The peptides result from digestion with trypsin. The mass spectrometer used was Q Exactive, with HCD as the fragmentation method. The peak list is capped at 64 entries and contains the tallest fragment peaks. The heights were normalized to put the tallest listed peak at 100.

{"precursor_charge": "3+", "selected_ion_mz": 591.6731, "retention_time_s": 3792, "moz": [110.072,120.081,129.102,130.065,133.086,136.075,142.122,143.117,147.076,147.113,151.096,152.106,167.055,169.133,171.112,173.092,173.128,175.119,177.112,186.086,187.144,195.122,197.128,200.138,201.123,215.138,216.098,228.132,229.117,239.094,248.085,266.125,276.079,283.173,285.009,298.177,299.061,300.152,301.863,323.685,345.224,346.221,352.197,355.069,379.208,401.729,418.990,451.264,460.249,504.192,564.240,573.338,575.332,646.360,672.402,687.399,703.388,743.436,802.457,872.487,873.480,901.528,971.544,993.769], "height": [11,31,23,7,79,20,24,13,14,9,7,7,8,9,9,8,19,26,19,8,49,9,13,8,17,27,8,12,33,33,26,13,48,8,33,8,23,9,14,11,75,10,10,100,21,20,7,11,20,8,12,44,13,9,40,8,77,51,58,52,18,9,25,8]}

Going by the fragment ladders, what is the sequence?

Given a precursor m/z of 591.6731 and a charge of 3+, the neutral mass equals 1771.997 Da.

y series, C-terminal residue first, counted from water plus a proton (19.018):
y1 175.119: +156.101 = R
y3 345.224: +170.105 = tentatively A + V, or G + L/I, order unknown
y4 460.249: +115.025 = D
y5 573.338: +113.089 = L/I
y6 672.402: +99.064 = V
y7 743.436: +71.034 = A
y8 872.487: +129.051 = E
y9 971.544: +99.057 = V
Step from the final y ion to the whole peptide (MH+): 801.46 = an unread stretch

b ladder (N-terminus first), start = proton (1.007):
b2 266.125: +265.118 = tentatively H + Q, order unknown
b3 379.208: +113.083 = L/I
b5 575.332: +196.124 = tentatively P + V, order unknown
b6 646.360: +71.028 = A
b7 703.388: +57.028 = G
b8 802.457: +99.069 = V
b9 901.528: +99.071 = V

Putting the steps together: {265.118}L{196.124}AGVVEAVLD{170.105}R. This is not a full sequence. Read L as L or I.

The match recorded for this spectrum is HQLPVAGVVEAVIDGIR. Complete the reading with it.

HQ weighs 265.117, for the gap of 265.118.
PV weighs 196.121, for the gap of 196.124.
GI weighs 170.106, for the gap of 170.105.
Peptide mass: 1771.994 Da (calculated).

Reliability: 0.99
What each peak is: 110.07 (imm. H) | 143.12 (internal-VA-CO) | 169.13 (internal-PV-CO) | 171.11 (internal-VA) | 175.12 (y1) | 197.13 (internal-PV) | 201.12 (internal-VE-CO) | 228.13 (internal-VAG) | 229.12 (internal-VE) | 266.13 (b2) | 323.69 (b6²⁺) | 345.22 (y3) | 352.20 (b7²⁺) | 379.21 (b3) | 401.73 (b8²⁺) | 451.26 (b9²⁺) | 460.25 (y4) | 573.34 (y5) | 575.33 (b5) | 646.36 (b6) | 672.40 (y6) | 703.39 (b7) | 743.44 (y7) | 802.46 (b8) | 872.49 (y8) | 901.53 (b9) | 971.54 (y9)